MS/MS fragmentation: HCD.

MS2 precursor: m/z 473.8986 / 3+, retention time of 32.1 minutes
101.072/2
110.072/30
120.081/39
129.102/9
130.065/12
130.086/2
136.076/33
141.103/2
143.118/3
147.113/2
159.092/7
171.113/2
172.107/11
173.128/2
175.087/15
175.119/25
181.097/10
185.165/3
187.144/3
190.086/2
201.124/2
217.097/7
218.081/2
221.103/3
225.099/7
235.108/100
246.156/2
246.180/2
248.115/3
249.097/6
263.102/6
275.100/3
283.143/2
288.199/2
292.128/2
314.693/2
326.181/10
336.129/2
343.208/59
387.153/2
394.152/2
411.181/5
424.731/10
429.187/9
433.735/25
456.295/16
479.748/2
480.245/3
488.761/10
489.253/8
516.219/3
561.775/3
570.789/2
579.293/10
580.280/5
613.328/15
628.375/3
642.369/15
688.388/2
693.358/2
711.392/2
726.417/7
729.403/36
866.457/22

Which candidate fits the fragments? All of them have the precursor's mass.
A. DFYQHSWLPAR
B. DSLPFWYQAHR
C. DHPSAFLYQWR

Choose A, DFYQHSWLPAR.

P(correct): 0.99
Interpreted peaks:
  175.12 y1
  246.16 y2
  343.21 y3
  172.11 y3 2+
  456.30 y4
  642.37 y5
  729.40 y6
  866.46 y7
  433.74 y7 2+
  579.29 y9 2+
  263.10 b2
  326.18 y3-NH3
  711.39 y6-H2O
  424.73 y7-H2O 2+
  488.76 y8-H2O 2+
  489.25 y8-NH3 2+
  570.79 y9-NH3 2+
  235.11 a2
  225.10 internal HS
  292.13 internal YQ
  429.19 internal YQH
  516.22 internal YQHS
  101.07 immonium Q
  110.07 immonium H
  120.08 immonium F
  136.08 immonium Y
  159.09 immonium W